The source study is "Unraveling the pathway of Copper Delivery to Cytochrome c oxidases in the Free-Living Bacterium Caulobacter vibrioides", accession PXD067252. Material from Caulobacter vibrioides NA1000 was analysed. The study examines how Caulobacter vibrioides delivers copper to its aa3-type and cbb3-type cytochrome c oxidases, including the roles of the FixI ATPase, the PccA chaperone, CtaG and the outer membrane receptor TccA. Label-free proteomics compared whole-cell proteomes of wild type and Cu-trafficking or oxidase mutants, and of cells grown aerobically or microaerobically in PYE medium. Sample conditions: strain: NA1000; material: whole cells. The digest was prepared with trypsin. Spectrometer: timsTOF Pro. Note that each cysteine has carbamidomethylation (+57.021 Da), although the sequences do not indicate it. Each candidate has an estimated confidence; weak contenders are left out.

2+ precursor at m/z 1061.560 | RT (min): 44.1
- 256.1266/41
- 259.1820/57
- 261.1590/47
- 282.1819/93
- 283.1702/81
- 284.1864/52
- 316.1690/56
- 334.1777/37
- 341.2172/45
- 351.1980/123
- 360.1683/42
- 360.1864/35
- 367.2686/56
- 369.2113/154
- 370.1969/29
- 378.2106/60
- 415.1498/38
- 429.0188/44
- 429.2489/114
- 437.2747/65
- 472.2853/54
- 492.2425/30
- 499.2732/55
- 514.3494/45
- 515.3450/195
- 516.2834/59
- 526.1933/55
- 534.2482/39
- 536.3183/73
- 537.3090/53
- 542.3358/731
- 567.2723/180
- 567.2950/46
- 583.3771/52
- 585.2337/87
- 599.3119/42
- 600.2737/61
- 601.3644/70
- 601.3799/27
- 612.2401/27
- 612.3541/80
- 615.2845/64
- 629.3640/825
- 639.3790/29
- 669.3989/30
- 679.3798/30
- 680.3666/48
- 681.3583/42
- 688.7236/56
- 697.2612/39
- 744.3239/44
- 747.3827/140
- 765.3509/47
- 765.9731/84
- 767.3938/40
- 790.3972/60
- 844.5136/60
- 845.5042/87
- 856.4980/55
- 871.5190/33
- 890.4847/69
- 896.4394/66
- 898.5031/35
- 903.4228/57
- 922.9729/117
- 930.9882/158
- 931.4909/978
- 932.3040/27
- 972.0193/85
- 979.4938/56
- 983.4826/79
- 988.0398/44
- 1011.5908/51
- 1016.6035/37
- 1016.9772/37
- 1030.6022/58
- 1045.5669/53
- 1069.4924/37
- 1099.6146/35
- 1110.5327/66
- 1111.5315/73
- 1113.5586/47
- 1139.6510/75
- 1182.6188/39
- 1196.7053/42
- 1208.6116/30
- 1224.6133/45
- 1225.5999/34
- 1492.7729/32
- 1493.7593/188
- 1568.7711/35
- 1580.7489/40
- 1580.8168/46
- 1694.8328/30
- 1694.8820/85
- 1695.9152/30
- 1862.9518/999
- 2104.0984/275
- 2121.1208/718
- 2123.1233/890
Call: FLPALSPATLQSESLGQ[Deamidated]SFK (outside chance, 25%)
Measured neutral mass: 2121.105 Da
Fragment matches:
- y5, 567.2723
- y6, 680.3666
- y7, 767.3938
- y8, 896.4394
- y9, 983.4826
- y10, 1111.5315
- y11, 1224.6133
- y14, 1493.7593
- y14^2+, 747.3827
- y15, 1580.7489
- y18^2+, 931.4909
- y19^2+, 988.0398
- b2, 261.1590
- b4, 429.2489
- b5, 542.3358
- b6, 629.3640
- b9, 898.5031
- b10, 1011.5908
- b11, 1139.6510
- y4-18, 492.2425
- y18-17^2+, 922.9729
- y19-17^2+, 979.4938
- internal-LPA, 282.1819
- internal-PALSPA, 537.3090